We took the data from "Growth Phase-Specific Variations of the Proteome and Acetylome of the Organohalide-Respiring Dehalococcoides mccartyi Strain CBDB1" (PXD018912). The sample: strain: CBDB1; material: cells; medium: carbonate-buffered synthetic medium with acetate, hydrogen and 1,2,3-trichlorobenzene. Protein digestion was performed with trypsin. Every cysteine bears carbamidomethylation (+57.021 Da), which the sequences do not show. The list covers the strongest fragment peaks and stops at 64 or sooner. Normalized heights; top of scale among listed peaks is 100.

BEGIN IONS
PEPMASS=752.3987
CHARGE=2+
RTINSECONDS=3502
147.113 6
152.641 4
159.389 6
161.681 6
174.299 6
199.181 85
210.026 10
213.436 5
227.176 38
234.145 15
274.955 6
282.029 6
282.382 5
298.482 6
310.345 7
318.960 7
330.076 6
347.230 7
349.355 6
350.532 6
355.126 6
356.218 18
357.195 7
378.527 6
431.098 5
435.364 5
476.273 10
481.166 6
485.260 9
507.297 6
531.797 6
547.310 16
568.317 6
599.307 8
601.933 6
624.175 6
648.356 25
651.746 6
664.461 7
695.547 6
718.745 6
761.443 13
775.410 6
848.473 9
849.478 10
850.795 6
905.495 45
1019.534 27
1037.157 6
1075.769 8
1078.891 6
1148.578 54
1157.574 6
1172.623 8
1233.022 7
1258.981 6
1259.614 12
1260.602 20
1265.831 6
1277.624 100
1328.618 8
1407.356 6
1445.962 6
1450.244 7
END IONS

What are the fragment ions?
147.11: y1, 234.15: y2, 347.23: y3, 476.27: y4, 547.31: y5, 648.36: y6, 761.44: y7, 848.47: y8, 905.50: y9, 1019.53: y10, 1148.58: y11, 1277.62: y12, 227.18: b2, 356.22: b3, 485.26: b4, 599.31: b5, 1157.57: b11, 1259.61: y12-H2O, 1260.60: y12-NH3, 199.18: a2

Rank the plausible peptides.
1. LIEENGSLTAELSK: 0.99

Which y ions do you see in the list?
y1, y2, y3, y4, y5, y6, y7, y8, y9, y10, y11 and y12.

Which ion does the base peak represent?
Peak m/z 1277.624 -> y12: the last 12 residues (EENGSLTAELSK), charge 1+.

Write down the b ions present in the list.
b2, b3, b4, b5 and b11.

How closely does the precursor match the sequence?
Referenced to the computed m/z of 752.3987, the error is 0.0 ppm.